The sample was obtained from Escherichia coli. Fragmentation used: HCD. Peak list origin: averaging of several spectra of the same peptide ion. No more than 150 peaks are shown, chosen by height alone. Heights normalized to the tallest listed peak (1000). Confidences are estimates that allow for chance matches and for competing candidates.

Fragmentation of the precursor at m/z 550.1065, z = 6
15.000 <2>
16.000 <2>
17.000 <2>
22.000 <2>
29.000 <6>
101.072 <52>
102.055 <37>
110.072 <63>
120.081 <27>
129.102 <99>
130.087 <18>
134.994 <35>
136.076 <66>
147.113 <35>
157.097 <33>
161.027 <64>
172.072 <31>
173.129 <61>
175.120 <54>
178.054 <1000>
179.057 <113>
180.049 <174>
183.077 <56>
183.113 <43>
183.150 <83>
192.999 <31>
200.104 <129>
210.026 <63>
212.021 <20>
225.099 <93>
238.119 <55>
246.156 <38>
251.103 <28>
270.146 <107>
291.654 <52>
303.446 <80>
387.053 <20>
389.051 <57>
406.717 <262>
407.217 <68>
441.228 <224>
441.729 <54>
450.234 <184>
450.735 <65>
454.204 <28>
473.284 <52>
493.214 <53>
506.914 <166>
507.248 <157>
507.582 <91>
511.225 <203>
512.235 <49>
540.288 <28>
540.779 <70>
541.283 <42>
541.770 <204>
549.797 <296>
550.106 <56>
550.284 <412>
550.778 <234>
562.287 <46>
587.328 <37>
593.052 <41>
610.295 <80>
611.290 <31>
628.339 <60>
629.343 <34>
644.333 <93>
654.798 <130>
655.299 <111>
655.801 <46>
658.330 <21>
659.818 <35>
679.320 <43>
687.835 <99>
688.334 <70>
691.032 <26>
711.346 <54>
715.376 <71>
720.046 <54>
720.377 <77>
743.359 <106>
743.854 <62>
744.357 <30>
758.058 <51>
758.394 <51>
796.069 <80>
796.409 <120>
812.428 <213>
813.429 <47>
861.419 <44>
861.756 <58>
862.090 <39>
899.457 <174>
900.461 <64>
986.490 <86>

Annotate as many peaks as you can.
101.07 → imm Q
102.06 → imm E
110.07 → imm H
175.12 → y1
225.10 → b2
246.16 → y2
454.20 → b4
473.28 → y5
493.21 → b5-H2O
511.23 → b5
512.24 → b5 M+1
550.11 → precursor^6
562.29 → y11++
587.33 → y6
610.30 → b6
611.29 → b6 M+1
687.84 → y14++
688.33 → y14++ M+1
691.03 → y20+++
720.05 → y21+++
720.38 → y21+++ M+1
743.36 → y15-NH3++
743.85 → y15-NH3++ M+1
744.36 → y15-NH3++ M+2
758.06 → y22+++
758.39 → y22+++ M+1
796.07 → y23+++
796.41 → y23+++ M+1
899.46 → y18-H2O++

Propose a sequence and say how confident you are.
SHQTGVNGENNSVRLSIQGGHLGHDNNGGIAR, 0.99

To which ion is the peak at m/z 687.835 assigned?
At m/z 687.835: y14++, corresponding to the last 14 residues (GGHLGHDNNGGIAR), charge 2+.

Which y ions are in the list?
y1, y2, y5, y6, y11, y14, y20, y21, y22 and y23.

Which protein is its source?
Antigen 43 (flu, P39180), residues 732 to 763.